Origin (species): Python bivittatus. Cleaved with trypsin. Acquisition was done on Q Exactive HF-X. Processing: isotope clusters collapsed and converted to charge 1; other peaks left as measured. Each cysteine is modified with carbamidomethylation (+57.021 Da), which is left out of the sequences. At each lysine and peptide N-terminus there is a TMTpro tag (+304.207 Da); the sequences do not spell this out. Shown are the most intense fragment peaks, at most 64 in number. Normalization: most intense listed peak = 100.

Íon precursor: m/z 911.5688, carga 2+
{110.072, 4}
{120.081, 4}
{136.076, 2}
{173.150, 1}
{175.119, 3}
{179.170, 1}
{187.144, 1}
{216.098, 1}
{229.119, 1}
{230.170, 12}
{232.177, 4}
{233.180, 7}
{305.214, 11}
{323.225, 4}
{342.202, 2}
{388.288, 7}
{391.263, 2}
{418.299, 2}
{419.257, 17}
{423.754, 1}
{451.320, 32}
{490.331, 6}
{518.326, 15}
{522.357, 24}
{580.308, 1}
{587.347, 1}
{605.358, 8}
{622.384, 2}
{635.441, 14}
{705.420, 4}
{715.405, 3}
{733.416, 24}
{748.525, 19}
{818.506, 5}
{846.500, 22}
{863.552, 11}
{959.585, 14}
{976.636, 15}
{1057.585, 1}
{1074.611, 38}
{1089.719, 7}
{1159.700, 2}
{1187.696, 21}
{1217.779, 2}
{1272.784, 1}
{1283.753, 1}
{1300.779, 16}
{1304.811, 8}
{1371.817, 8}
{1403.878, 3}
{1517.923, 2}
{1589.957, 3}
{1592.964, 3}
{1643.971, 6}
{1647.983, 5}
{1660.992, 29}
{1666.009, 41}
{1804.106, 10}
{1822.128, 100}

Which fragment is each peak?
451.32 y1+ +K
522.36 y2+ +A
635.44 y3+ +L
748.53 y4+ +L
863.55 y5+ +D
976.64 y6+ +L
1089.72 y7+ +I
1217.78 y8+ +Q
1304.81 y9+ +S
1403.88 y10+ +V
419.26 b1+ +N
518.33 b2+ +V
605.36 b3+ +S
733.42 b4+ +Q
846.50 b5+ +I
959.59 b6+ +L
1074.61 b7+ +D
1187.70 b8+ +L
1300.78 b9+ +L
1371.82 b10+ +A
587.35 b3-H2O+
715.41 b4-H2O+
1057.59 b7-NH3+
1283.75 b9-NH3+
391.26 a1+
490.33 a2+
705.42 a4+
818.51 a5+
1159.70 a8+
1272.78 a9+
1822.13 prec+
216.10 int SQ
229.12 int LD
342.20 int ILD
305.21 intact tag

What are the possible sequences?
1. NVSQILDLLAK - 99%

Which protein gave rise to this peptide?
F-box/LRR-repeat protein 8 (FBXL8, A0A9F2WCC1), residues 92 to 102.

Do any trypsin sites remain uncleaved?
There are none.

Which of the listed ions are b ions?
b1, b2, b3, b4, b5, b6, b7, b8, b9 and b10.